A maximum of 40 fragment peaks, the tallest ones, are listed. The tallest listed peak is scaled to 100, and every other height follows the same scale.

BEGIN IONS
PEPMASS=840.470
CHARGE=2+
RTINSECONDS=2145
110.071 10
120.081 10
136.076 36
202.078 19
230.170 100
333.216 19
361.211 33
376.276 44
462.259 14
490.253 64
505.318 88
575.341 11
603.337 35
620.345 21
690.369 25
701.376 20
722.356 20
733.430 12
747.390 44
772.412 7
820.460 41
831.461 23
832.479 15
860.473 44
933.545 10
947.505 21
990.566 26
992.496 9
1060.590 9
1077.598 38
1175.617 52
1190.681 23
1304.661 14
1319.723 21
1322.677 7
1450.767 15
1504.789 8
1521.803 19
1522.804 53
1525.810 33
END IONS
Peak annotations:
ion	m/z
intact tag	230.17
y1	376.28
y2	505.32
y3	620.35
b4	690.37
y4	733.43
b5	747.39
y5	820.46
precursor-H2O²⁺	831.46
a6	832.48
b6	860.47
y6	933.55
b7	947.51
y7	990.57
b8	1060.59
b9	1175.62
b10	1304.66
Likeliest peptide: (+229.16)-M(+15.99)ELAGISLDEK(+229.16)
Confidence: very strong
Share of listed intensity explained: 53%; Backbone bonds with an ion: 7 of 10; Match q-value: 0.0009; From protein: DNA polymerase I (polA, A0AAD0Z2S9); Location: 555-565; Residues whose order the peaks leave open: M1-A4

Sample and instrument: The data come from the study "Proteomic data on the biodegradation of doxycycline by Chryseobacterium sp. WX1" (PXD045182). In terms of species, the sample is from Chryseobacterium sp. P567. Experimental condition: strain: WX1; material: cells; time: 24 h; medium: doxycycline degradation medium. Cleaved with trypsin. Acquisition details: instrument Orbitrap Exploris 480, fragmentation HCD.